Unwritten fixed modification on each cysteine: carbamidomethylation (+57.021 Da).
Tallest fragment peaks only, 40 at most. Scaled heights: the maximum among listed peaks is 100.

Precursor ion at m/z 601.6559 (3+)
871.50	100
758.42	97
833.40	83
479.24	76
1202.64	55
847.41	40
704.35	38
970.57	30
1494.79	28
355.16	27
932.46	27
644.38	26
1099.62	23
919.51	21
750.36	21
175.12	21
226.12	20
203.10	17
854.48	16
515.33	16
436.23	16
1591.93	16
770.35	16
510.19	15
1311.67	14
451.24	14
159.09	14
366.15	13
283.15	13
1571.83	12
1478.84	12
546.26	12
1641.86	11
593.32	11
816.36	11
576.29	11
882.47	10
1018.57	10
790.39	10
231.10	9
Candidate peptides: {"[Carbamyl]-HQGLPQEVLNENLLR": "85%", "other": "15%"}
Modified residues: carbamylation on the N-terminus
Formula: C77H127N25O25
Precursor error: +1.3 ppm
Bonds covered: 10 of 14
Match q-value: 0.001
Protein's organism: Bos taurus
Precursor neutral mass: 1801.946 Da
Peaks accounted for:
mz,ion
871.50,y7
758.42,y6
833.40,b7
479.24,b4
704.35,b6
970.57,y8
355.16,PQE internal
932.46,b8
644.38,y5
1099.62,y9
175.12,y1
226.12,PQ internal
854.48,y7-17
515.33,y4
451.24,a4
366.15,b3
816.36,b7-17
576.29,b5

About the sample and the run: Material from Homo sapiens was analysed. Cleavage enzyme: trypsin. Tandem mass spectra were obtained on Orbitrap Exploris 480. Processing: isotope clusters collapsed and converted to charge 1; other peaks left as measured.